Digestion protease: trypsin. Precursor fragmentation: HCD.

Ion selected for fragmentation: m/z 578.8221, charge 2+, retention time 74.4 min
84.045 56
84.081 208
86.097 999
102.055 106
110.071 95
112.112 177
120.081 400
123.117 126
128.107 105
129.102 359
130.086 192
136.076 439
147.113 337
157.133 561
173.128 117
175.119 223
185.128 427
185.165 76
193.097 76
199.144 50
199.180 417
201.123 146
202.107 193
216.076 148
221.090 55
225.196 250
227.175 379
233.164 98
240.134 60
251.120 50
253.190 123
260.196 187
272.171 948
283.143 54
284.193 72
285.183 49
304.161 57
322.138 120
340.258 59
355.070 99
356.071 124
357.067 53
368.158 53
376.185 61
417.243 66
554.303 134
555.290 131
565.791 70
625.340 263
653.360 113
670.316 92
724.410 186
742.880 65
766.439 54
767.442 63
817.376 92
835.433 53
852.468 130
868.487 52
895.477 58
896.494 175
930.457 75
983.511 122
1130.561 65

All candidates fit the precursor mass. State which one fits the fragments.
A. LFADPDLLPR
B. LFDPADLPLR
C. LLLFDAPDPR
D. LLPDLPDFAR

Which one? C, LLLFDAPDPR.

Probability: 99%
Fragment annotation: 175.119 -> y1 | 272.171 -> y2 | 555.290 -> y5 | 670.316 -> y6 | 817.376 -> y7 | 930.457 -> y8 | 227.175 -> b2 | 340.258 -> b3 | 199.180 -> a2 | 376.185 -> LFD internal | 86.097 -> L/I immonium | 120.081 -> F immonium
Looks chimeric with: ALVTGYFMQVAHLER/3 at m/z 578.97, with 185.128 -> b2 | 304.161 -> y2 | 417.243 -> y3 | 554.303 -> y4 | 625.340 -> y5 | 724.410 -> y6 | 852.468 -> y7 | 983.511 -> y8